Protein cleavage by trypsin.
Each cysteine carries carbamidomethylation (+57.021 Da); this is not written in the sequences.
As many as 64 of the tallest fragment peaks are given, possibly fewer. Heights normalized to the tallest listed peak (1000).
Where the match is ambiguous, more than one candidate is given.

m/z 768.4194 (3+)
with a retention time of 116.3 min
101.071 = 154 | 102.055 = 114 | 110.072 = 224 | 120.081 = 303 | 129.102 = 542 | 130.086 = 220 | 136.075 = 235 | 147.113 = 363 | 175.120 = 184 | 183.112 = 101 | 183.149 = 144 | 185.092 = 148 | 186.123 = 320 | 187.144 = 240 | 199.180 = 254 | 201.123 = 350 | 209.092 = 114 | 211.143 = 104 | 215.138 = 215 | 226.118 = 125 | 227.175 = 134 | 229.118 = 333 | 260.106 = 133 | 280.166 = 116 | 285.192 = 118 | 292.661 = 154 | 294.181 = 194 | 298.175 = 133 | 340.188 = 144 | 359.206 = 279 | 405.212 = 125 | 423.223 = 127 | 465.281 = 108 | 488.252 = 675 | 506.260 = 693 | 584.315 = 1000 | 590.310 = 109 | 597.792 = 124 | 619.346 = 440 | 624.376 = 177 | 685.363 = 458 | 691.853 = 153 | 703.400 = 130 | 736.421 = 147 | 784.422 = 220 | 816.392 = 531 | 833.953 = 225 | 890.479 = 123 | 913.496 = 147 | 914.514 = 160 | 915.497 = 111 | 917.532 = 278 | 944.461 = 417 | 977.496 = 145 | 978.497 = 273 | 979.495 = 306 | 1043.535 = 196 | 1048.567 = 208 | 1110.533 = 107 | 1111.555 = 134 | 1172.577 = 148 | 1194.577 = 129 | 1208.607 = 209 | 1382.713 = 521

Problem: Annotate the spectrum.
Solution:
175.120 → y1
359.206 → y3
584.315 → y5
292.661 → y5²⁺
685.363 → y6
816.392 → y7
944.461 → y8
1043.535 → y9
1172.577 → y10
1382.713 → y12
691.853 → y12²⁺
784.422 → y14²⁺
833.953 → y15²⁺
890.479 → y16²⁺
209.092 → b2
423.223 → b4
736.421 → b7
405.212 → b4-H2O
506.260 → b5-H2O
619.346 → b6-H2O
294.181 → a3
183.149 → internal PI-CO
185.092 → internal PS
186.123 → internal GK
187.144 → internal IT-CO
201.123 → internal EV-CO
211.143 → internal PI
215.138 → internal IT
226.118 → internal PQ
229.118 → internal EV
260.106 → internal QM
285.192 → internal VGK
340.188 → internal PIE
101.071 → Imm-Q
102.055 → Imm-E

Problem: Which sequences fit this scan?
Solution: (-17.03)-QPITTIVGKPIEVQMTPQPSR (high, 99%)

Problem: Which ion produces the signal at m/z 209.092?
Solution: m/z 209.092 represents b2, namely the first 2 residues (QP), charge 1+.

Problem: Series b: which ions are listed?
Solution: b2, b4 and b7.

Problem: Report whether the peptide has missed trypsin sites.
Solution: No missed sites.